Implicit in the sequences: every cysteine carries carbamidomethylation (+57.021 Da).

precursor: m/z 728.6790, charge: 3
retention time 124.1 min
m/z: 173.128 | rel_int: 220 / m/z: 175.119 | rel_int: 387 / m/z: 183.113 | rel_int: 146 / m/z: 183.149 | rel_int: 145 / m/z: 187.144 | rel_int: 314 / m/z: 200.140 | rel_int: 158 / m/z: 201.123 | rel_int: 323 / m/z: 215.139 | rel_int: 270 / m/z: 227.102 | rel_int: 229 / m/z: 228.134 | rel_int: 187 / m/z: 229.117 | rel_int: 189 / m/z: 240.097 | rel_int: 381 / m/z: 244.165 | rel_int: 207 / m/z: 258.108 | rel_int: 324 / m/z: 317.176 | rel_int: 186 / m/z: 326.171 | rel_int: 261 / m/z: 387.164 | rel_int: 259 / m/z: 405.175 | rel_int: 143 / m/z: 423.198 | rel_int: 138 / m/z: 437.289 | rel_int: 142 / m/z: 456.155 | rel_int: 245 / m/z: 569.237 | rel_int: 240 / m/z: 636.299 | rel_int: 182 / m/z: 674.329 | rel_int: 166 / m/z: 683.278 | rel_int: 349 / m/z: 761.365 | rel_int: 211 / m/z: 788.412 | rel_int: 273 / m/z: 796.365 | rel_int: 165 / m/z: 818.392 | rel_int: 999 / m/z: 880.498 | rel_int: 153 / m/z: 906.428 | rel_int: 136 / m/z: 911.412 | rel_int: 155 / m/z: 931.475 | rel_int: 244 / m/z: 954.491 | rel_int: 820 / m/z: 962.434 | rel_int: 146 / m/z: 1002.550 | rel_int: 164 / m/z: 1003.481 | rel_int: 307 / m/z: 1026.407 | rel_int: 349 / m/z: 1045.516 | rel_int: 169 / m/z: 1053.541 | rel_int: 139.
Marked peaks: y1 (175.119), b3 (456.155), b4 (569.237), y6 (674.329), b5 (683.278), y7 (761.365), b6 (796.365), y8 (818.392), y9 (931.475), b8 (1026.407), y10 (1045.516)
Candidate: (+42.01)-M(+15.99)HEINIDDINLGSGFSHAR [99%]
Molecular formula: C92H142N28O32S | Theoretical neutral mass: 2183.0066 Da | Precursor error: +3.9 ppm | Matched intensity: 34% | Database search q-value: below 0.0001 | Precursor neutral mass: 2183.015 Da | Order not shown by the fragments: M1-E3, G14-A18

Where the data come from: Source organism: Schistosoma mansoni. Experimental condition: material: male posterior third (back end); time: adult, 45 days after mouse infection; sex: male. Digestion was done with trypsin.